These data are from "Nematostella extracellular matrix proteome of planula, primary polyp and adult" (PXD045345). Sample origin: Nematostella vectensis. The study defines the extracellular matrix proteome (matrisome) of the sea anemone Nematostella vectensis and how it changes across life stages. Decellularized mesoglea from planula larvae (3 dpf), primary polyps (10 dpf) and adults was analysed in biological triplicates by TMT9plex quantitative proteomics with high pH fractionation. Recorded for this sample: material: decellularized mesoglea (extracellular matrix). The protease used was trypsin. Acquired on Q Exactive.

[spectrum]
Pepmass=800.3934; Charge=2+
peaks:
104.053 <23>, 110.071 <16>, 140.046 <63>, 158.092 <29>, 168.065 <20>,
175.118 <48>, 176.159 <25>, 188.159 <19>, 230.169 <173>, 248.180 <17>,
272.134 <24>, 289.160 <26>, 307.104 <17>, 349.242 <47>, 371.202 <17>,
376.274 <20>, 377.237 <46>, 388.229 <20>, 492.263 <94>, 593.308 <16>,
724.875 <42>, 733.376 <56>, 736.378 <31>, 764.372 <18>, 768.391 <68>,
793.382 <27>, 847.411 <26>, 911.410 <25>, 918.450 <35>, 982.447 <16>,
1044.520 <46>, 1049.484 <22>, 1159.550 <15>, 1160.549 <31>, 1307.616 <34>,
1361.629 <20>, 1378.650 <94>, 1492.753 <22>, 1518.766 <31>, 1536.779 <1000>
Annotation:
* 175.118 = y1
* 289.160 = y3
* 388.229 = y4
* 377.237 = b1
* 492.263 = b2
* 593.308 = b3
* 764.372 = b5
* 911.410 = b6
* 982.447 = b7
* 158.092 = y1-NH3
* 272.134 = y3-NH3
* 371.202 = y4-NH3
* 1044.520 = y11-CH4SO
* 1159.550 = y12-CH4SO
* 847.411 = b6-CH4SO
* 918.450 = b7-CH4SO
* 1049.484 = b8-CH4SO
* 349.242 = a1
* 736.378 = a5
* 768.391 = parent-CH4SO++
* 104.053 = immonium M
* 230.169 = tag ion
First choice: [TMT6plex]-FDTGNM[Oxidation]AMVVGGR
Probability correct: 0.99
Formula: C64[13C]4H111N18[15N]O21S2; Error: -1.6 ppm; Cleavages seen: 9 of 12; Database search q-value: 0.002; Organism: Nematostella vectensis; Precursor neutral mass: 1598.772 Da; Order not shown by the fragments: G4-N5, M8-V9